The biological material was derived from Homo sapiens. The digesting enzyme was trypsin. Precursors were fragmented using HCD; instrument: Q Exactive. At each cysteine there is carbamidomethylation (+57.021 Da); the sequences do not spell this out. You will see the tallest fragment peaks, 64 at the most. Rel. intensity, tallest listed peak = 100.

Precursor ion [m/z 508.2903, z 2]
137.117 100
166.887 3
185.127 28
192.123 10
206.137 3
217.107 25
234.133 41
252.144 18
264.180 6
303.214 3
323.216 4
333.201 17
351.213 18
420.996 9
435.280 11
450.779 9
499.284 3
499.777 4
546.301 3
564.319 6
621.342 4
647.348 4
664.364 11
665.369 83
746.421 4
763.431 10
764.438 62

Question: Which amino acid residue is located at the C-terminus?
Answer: Arginine, written R.

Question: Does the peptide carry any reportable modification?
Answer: Yes, it has a heavy SILAC label on K2, a heavy SILAC label on K7 and a heavy SILAC label on R8.

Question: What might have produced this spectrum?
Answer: DK[+8.0142]VTENK[+8.0142]R[+10.0083]
Probability correct: 0.99
Lower-ranked matches: nothing close

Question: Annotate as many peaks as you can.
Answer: {"185.127": "y(1)", "435.280": "y(3)", "564.319": "y(4)", "665.369": "y(5)", "764.438": "y(6)", "450.779": "y(7)(2+)", "252.144": "b(2)", "351.213": "b(3)", "234.133": "b(2)-H2O", "333.201": "b(3)-H2O", "323.216": "a(3)", "499.284": "prec-H2O(2+)", "499.777": "prec-NH3(2+)"}

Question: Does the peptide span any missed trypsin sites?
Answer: No, none.

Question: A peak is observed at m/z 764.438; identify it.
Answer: The peak at m/z 764.438 is the ion y(6), which here means the last 6 residues (VTENKR), charge 1+.

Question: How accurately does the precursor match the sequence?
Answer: Computed m/z 508.2907, giving -0.8 ppm error.

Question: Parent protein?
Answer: Proliferation marker protein Ki-67 (MKI67, P46013), residues 3147 to 3154.